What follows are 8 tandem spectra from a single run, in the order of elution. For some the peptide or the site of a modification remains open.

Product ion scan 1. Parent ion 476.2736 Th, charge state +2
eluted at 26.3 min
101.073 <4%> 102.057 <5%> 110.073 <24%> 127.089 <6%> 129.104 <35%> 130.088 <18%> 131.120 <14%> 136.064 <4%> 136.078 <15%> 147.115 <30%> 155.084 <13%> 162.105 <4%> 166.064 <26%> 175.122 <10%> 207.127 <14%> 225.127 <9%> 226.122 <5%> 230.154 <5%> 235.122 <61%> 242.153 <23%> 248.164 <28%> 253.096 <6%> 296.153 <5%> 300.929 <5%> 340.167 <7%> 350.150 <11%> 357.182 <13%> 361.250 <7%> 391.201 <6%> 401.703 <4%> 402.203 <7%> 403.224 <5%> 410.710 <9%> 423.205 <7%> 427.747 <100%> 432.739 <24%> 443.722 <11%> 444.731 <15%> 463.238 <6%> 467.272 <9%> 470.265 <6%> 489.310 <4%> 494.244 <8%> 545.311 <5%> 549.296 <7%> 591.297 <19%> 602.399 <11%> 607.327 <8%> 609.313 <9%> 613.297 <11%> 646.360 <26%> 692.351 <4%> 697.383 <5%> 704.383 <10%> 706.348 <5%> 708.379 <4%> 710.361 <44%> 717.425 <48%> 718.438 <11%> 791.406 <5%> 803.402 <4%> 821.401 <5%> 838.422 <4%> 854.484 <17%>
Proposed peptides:
* PHDIQITK [confident, 99%]
Molecular formula: C42H70N12O13 | Error: +14.8 ppm | Share of listed intensity explained: 59% | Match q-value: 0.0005 | Cleavage: one end was not made by the enzyme | Residues whose order the peaks leave open: none
Interpreted peaks: y7++ at 427.747, b2 at 235.122, y6 at 717.425, y1-H2O at 129.104, y1 at 147.115, y2 at 248.164, imm. H at 110.073, int(IQ) at 242.153, b5 at 591.297, y1-NH3 at 130.088, y7 at 854.484, a2 at 207.127, int(DIQ) at 357.182, y5 at 602.399, b3 at 350.150, b6 at 704.383, prec-H2O++ at 467.272, int(HDIQ) at 494.244, y3 at 361.250, int(HD) at 253.096, b4 at 463.238, int(DIQI) at 470.265, b5++ at 296.153, b7++ at 403.224, y2-H2O at 230.154, y4 at 489.310, imm. Q at 101.073

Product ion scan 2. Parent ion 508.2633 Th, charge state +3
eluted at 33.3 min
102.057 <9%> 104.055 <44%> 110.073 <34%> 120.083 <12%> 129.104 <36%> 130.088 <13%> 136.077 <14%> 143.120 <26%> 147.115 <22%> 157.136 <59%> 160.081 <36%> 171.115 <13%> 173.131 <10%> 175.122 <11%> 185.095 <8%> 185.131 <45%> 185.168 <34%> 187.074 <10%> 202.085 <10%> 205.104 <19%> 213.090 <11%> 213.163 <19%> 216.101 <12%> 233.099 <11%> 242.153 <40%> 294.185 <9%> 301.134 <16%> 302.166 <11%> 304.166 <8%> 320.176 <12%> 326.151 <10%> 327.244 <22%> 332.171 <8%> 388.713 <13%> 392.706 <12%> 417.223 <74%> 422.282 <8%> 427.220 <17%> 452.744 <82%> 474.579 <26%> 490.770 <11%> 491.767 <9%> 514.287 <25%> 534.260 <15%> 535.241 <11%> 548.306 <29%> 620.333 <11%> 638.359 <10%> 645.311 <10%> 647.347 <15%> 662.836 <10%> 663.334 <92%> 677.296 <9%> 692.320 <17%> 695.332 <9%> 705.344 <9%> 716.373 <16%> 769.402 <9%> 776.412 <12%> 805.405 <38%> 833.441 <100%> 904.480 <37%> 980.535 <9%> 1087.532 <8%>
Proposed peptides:
* TPDQTPVHITEER [fairly confident, 90%]
Molecular formula: C64H103N19O24 | Error: +16.9 ppm | Share of listed intensity explained: 12% | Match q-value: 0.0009 | Residues whose order the peaks leave open: D3-T5, P6-V7, T10-E11
Interpreted peaks: imm. H at 110.073, y12+++ at 474.579, y5 at 647.347, y4 at 534.260, a2 at 171.115, y6++ at 392.706, y1 at 175.122, y8++ at 490.770, y11++ at 662.836, y8 at 980.535, imm. E at 102.057, y2 at 304.166

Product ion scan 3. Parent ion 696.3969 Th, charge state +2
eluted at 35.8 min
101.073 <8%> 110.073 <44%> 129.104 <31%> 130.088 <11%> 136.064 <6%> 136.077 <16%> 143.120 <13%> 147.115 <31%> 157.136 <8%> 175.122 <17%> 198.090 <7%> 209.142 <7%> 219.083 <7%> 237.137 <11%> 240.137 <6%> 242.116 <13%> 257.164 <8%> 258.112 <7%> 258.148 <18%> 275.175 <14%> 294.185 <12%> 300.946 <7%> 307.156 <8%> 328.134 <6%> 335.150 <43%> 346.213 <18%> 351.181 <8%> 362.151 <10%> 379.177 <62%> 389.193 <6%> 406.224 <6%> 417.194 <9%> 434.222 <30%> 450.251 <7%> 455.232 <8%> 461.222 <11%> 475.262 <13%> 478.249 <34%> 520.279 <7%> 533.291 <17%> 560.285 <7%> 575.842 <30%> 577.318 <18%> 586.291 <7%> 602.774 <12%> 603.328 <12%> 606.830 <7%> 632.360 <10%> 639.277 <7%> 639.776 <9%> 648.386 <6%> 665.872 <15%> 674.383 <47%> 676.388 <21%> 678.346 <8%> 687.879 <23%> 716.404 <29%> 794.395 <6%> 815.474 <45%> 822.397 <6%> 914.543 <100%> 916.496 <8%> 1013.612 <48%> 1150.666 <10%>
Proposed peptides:
* [+26.0157]-TNHVVVIQEAQK [fairly confident, 90%]
Error: +16.1 ppm | Share of listed intensity explained: 64% | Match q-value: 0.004 | Residues whose order the peaks leave open: T1-N2, I7-Q8
Interpreted peaks: y8 at 914.543, b3 at 379.177, y9 at 1013.612, y7 at 815.474, imm. H at 110.073, b4 at 478.249, y1-H2O at 129.104, y1 at 147.115, y10++ at 575.842, y6 at 716.404, prec-NH3++ at 687.879, b6 at 676.388, y2-NH3 at 258.148, b5 at 577.318, y3 at 346.213, y2 at 275.175, b2 at 242.116, y4 at 475.262, y1-NH3 at 130.088, int(HV) at 237.137, b4-NH3 at 461.222, y10 at 1150.666, b3-NH3 at 362.151, y2-H2O at 257.164, a3 at 351.181, imm. Q at 101.073, int(QE) at 258.112, int(HV-CO) at 209.142, b5-NH3 at 560.285, a4 at 450.251, y5-NH3 at 586.291

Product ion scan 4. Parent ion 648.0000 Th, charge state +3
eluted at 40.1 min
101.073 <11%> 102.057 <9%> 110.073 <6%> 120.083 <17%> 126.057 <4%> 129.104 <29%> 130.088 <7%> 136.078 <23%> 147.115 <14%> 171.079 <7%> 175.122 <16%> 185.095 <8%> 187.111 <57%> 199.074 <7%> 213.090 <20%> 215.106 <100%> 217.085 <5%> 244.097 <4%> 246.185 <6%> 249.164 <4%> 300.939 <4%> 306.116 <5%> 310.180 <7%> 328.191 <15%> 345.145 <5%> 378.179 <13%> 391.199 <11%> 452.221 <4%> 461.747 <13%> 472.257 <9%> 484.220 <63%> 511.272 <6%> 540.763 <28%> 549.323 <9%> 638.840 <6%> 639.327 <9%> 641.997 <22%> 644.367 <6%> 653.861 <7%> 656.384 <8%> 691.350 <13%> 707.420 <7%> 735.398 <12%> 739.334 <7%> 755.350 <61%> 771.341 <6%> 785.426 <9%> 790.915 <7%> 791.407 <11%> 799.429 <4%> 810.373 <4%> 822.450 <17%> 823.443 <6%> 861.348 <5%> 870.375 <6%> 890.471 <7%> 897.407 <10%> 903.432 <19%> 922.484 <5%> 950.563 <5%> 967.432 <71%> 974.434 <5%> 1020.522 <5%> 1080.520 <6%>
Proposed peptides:
* QSEQYNELKN[+0.9840]AYQVVK [fairly confident, 90%]
Molecular formula: C85H132N22O30 | Error: +15.5 ppm | Share of listed intensity explained: 22% | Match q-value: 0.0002 | Residues whose order the peaks leave open: Q1-E3, N6-K9, A11-V14
Interpreted peaks: y1-H2O at 129.104, imm. Y at 136.078, prec-H2O+++ at 641.997, y7 at 822.450, y1 at 147.115, y12++ at 735.398, a1 at 101.073, imm. E at 102.057, y11++ at 653.861, y5-NH3++ at 310.180, y13-NH3++ at 790.915, y1-NH3 at 130.088, b2-NH3 at 199.074, y6 at 707.420, y2 at 246.185, b7-H2O at 861.348, b3 at 345.145, b8-H2O at 974.434, y13++ at 799.429

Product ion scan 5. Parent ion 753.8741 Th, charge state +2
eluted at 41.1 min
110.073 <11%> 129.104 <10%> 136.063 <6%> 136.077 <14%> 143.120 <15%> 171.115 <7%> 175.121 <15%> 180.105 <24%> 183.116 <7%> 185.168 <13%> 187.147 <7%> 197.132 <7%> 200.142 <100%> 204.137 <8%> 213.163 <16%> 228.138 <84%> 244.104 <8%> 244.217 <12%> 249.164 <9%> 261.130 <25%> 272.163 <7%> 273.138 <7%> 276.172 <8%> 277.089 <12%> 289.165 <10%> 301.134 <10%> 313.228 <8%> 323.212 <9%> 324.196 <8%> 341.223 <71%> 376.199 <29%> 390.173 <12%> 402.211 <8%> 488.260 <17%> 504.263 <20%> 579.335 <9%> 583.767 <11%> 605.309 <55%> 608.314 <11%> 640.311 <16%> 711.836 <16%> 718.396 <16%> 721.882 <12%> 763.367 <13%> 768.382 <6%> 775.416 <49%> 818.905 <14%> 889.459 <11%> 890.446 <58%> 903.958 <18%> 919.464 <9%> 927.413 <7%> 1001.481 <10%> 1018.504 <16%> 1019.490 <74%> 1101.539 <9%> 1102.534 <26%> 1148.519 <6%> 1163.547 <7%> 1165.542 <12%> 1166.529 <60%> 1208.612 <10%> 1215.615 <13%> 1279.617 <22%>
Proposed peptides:
* NLLM[+15.9949]EN[+0.9840]GITQSNR [confident, 99%]
Molecular formula: C60H103N19O24S | Error: +12.8 ppm | Share of listed intensity explained: 71% | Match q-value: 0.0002 | Residues whose order the peaks leave open: N1-L2
Interpreted peaks: a2 at 200.142, b2 at 228.138, y9 at 1019.490, b3 at 341.223, y10 at 1166.529, y8 at 890.446, y5 at 605.309, y7 at 775.416, y3 at 376.199, y10-CH4SO at 1102.534, int(LM[+15.9949]) at 261.130, y11 at 1279.617, y4 at 504.263, b4 at 488.260, y11++ at 640.311, y6 at 718.396, int(GI-CO) at 143.120, y1 at 175.121, y11-CH4SO at 1215.615, int(M[+15.9949]E) at 277.089, int(LM[+15.9949]E) at 390.173, y11-CH4SO++ at 608.314, y10++ at 583.767, y9-H2O at 1001.481, y2 at 289.165, b3-H2O at 323.212, b3-NH3 at 324.196, a3 at 313.228, int(GIT) at 272.163, int(GI) at 171.115, y10-H2O at 1148.519

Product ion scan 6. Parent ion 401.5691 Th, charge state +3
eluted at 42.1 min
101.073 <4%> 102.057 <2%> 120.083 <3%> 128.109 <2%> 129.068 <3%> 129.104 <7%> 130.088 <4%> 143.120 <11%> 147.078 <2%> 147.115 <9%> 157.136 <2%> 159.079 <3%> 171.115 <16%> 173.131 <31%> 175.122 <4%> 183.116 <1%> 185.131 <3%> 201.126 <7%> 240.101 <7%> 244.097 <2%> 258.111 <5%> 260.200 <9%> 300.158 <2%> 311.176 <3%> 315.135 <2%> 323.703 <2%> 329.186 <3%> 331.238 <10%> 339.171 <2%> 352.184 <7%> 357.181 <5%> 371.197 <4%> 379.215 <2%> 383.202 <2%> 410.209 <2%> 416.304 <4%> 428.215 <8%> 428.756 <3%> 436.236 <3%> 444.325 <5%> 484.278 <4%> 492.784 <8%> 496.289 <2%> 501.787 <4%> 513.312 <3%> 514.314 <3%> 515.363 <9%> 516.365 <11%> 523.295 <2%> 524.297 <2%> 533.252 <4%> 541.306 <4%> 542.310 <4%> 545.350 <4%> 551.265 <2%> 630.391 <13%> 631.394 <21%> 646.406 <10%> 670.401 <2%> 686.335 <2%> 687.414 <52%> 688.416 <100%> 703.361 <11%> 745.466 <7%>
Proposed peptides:
* TVEQVTELRK [fairly confident, 95%]
Molecular formula: C51H91N15O18 | Error: +15.6 ppm | Share of listed intensity explained: 20% | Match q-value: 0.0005 | Cleavage: one end was not made by the enzyme | Residues whose order the peaks leave open: T1-V2, E3-Q4, L8-R9
Interpreted peaks: a2 at 173.131, y1 at 147.115, y8-H2O++ at 492.784, y6 at 745.466, y1-H2O at 129.104, b2 at 201.126, y8++ at 501.787, y3 at 416.304, y4 at 545.350, y1-NH3 at 130.088, imm. Q at 101.073, y7-NH3++ at 428.756, y5++ at 323.703, imm. E at 102.057, b2-H2O at 183.116

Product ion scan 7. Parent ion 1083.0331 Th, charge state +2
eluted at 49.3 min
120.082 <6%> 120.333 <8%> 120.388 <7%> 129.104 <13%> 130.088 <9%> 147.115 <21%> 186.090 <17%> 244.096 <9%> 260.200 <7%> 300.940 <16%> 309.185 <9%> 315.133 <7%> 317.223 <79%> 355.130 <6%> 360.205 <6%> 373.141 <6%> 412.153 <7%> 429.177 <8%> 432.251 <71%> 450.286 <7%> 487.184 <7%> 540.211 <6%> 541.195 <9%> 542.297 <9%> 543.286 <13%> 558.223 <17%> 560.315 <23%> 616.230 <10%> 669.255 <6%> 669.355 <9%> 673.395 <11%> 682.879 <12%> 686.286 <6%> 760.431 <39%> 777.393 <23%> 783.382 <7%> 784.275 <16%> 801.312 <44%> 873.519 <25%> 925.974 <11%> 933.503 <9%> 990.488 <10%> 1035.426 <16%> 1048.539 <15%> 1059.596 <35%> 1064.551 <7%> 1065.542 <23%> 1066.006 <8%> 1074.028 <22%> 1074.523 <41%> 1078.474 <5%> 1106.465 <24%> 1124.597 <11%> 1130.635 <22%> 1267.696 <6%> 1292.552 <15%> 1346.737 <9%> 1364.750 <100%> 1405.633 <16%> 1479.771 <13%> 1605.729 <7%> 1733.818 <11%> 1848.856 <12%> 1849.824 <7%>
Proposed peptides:
* GQENEQDPHAWLSIQN[+0.9840]GIK [confident, 99%]
Molecular formula: C93H141N27O33 | Error: +15.3 ppm | Share of listed intensity explained: 78% | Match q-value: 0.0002 | Residues whose order the peaks leave open: G1-Q2
Interpreted peaks: y12 at 1364.750, y3 at 317.223, y4 at 432.251, b7 at 801.312, prec-NH3++ at 1074.523, y7 at 760.431, y9 at 1059.596, y8 at 873.519, b10 at 1106.465, y5 at 560.315, y10 at 1130.635, prec-H2O++ at 1074.028, y1 at 147.115, b5 at 558.223, b2 at 186.090, b12 at 1405.633, b9 at 1035.426, b11 at 1292.552, y5-NH3 at 543.286, y13 at 1479.771, y1-H2O at 129.104, y12++ at 682.879, y16++ at 925.974, b15 at 1733.818, y6 at 673.395, y17++ at 990.488, y12-H2O at 1346.737, b5-NH3 at 541.195, y1-NH3 at 130.088, int(EN) at 244.096, b4 at 429.177, int(NEQD) at 487.184, y2 at 260.200, b3 at 315.133, b4-NH3 at 412.153, int(ENE-H2O) at 355.130, b6-NH3 at 669.255, b5-H2O at 540.211, y11 at 1267.696, b6 at 686.286, int(ENE) at 373.141, a10 at 1078.474

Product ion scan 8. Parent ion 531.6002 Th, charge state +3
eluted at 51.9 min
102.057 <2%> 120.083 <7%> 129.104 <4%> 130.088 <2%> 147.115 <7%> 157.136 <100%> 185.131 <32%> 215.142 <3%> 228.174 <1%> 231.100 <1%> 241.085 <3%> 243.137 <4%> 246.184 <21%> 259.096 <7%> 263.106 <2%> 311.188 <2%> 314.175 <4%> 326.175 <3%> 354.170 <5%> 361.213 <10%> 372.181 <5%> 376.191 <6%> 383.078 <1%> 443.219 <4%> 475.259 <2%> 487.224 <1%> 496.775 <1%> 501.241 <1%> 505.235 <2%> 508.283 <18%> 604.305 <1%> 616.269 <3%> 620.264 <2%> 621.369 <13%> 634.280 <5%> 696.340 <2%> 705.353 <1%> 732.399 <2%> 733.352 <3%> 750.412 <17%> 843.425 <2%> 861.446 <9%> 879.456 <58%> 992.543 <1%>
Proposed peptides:
* ED[-18.0106]LREAFQFAAEGK [doubtful, 20%]
* EDLRE[-18.0106]AFQFAAEGK [doubtful, 10%]
* E[-18.0106]DLREAFQFAAEGK [doubtful, 10%]
* none of these [tentative, 60%]
These differ only in where the modification sits.
Interpreted peaks (first sequence): y1 at 147.115, imm. F at 120.083, y7-NH3 at 733.352, y1-NH3 at 130.088, a1 at 102.057, b6 at 696.340, y5 at 475.259, y6-H2O at 604.305

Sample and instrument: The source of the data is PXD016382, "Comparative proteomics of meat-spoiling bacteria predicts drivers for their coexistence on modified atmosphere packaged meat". The sample: material: bacterial cells; medium: meat simulation medium; time: exponential growth phase. enzyme=trypsin. Mass spectrometer Q Exactive HF-X, fragmentation HCD.